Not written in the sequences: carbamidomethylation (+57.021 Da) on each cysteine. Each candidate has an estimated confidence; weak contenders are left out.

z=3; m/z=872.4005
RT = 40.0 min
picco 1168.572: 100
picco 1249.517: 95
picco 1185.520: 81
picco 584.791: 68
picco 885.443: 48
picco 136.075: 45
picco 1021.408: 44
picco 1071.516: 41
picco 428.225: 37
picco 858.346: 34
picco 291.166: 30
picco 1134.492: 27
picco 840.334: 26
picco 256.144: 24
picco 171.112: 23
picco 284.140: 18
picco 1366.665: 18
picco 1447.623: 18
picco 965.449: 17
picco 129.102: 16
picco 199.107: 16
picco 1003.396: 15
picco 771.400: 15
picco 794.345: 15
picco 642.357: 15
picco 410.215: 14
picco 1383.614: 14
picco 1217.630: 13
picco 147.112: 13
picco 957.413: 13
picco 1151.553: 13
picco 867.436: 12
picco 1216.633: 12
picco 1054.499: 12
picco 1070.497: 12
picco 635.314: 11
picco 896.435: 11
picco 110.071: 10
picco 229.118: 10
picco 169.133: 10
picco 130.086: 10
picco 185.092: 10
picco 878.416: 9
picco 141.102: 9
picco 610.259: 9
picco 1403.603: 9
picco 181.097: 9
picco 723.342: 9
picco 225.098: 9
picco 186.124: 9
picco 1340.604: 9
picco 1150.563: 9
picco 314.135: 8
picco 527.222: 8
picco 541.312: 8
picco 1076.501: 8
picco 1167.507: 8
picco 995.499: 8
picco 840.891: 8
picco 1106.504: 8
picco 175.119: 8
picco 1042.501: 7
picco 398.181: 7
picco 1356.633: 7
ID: EFM(+15.99)RYDYIDPTPWNETIHSGK (near certain)
Modified residues: oxidation on M3; Formula: C118H167N29O37S; Monoisotopic mass: 2614.1798 Da; Intensity explained: 86%; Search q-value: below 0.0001
Annotated peaks: {"y1 +K": 147.11, "y3 +SG": 291.17, "y4 +H": 428.23, "y5 +I": 541.31, "y6 +T": 642.36, "y7 +E": 771.40, "y8 +N": 885.44, "y9 +W": 1071.52, "y10 +P": 1168.57, "y10^2+": 584.79, "y11^2+ +T": 635.31, "y12 +P": 1366.67, "b6": 858.35, "b7 +Y": 1021.41, "b8 +I": 1134.49, "b9 +D": 1249.52, "b11 +PT": 1447.62, "y1-H2O": 129.10, "y1-NH3": 130.09, "y2-H2O": 186.12, "y4-H2O": 410.22, "y8-H2O": 867.44, "y9-NH3": 1054.50, "y10-H2O": 1150.56, "y10-NH3": 1151.55, "b6-CH4SO": 794.35, "b6-H2O": 840.33, "b7-CH4SO": 957.41, "b7-H2O": 1003.40, "b8-CH4SO": 1070.50, "b9-CH4SO": 1185.52, "b11-CH4SO": 1383.61, "a8": 1106.50, "int(PT-CO)": 171.11, "int(PT-H2O)": 181.10, "int(PT)": 199.11, "int(HS)": 225.10, "int(ID)": 229.12, "int(PW-CO)": 256.14, "int(PW)": 284.14, "int(DPT)": 314.14, "int(PWN)": 398.18, "int(PWNE)": 527.22, "H immonium": 110.07, "Y immonium": 136.08}

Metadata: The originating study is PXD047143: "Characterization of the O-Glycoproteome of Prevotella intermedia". The sample is from Prevotella intermedia ATCC 25611 = DSM 20706. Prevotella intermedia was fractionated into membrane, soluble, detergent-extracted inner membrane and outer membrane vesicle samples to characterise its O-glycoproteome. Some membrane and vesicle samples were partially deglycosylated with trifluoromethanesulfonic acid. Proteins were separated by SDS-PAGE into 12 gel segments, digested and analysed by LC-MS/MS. Protease for the digest: trypsin. Instrument | Orbitrap Fusion Lumos.